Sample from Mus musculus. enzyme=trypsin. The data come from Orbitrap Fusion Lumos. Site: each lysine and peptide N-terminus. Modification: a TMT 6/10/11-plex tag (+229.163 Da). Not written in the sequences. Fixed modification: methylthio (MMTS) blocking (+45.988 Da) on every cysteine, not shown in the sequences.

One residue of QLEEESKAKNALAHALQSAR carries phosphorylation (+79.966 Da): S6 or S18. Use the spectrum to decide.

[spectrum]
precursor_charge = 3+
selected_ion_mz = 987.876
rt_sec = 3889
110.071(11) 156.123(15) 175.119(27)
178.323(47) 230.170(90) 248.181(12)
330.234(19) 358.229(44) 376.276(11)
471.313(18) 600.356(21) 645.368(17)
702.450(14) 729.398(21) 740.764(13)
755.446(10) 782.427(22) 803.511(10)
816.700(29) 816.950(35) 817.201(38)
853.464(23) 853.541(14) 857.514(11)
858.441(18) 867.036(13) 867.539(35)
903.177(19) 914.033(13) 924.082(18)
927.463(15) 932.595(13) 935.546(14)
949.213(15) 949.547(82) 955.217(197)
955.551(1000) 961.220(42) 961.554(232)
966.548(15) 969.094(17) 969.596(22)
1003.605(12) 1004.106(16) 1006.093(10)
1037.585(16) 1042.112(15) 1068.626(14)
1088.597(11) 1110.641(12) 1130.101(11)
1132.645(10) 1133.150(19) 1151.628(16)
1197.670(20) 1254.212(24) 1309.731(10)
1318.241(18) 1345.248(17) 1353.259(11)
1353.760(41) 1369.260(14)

y6+ at 645.368, y7+ at 782.427 and y8+ at 853.464 can be explained by S6 but not by S18. The answer is S6, corresponding to QLEEES[Phospho]KAKNALAHALQSAR.

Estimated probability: 99%
What each peak is: imm H at 110.071 | y1+ at 175.119 | intact tag at 230.170 | a1+ at 330.234 | b1+ at 358.229 | b2+ at 471.313 | b3+ at 600.356 | y6+ at 645.368 | b4+ at 729.398 | y7+ at 782.427 | y8+ at 853.464 | b5+ at 858.441 | b10-H3PO4++ at 914.033 | b6-H3PO4+ at 927.463 | b11-H3PO4++ at 949.547 | parent-H3PO4+++ at 955.217 | y9+ at 966.548 | y14++ at 969.094 | y14++ isotope at 969.596 | y15-H3PO4++ at 1003.605 | y15-H3PO4++ isotope at 1004.106 | b12-H3PO4++ at 1006.093 | y10+ at 1037.585 | y17-H3PO4++ at 1132.645 | y17-H3PO4++ isotope at 1133.150 | y11+ at 1151.628